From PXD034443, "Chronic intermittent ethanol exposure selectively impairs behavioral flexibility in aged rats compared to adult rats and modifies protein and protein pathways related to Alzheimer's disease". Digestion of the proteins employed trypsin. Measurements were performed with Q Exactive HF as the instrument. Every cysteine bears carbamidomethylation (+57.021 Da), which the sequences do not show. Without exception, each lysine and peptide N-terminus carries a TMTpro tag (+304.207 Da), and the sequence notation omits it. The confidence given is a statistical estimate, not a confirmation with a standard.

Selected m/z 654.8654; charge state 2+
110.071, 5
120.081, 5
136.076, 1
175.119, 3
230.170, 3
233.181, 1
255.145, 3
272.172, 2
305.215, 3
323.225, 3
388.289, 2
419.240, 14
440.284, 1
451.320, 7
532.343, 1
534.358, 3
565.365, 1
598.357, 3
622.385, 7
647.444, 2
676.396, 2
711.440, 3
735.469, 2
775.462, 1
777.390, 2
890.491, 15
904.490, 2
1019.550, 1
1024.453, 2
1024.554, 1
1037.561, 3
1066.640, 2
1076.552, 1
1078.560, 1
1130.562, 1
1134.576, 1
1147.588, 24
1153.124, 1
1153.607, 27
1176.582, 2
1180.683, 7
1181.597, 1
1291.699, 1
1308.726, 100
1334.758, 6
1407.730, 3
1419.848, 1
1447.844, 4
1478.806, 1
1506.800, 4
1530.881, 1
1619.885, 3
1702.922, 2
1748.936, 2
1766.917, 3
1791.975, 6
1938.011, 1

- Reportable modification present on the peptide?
  Nope.

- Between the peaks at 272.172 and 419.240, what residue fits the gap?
  Gap 147.068: phenylalanine (F), residue mass 147.068.

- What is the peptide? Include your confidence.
  NLGSVDFPR
Confidence in the match: 99%

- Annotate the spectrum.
  precursor = 1308.726; b6 = 890.491; y3 = 419.240; Imm-F = 120.081; y1 = 175.119; tag ion = 305.215; y2-NH3 = 255.145; b7 = 1037.561; y2 = 272.172; b4 = 676.396; y7 = 777.390; b2 = 532.343; b5 = 775.462; b7-H2O = 1019.550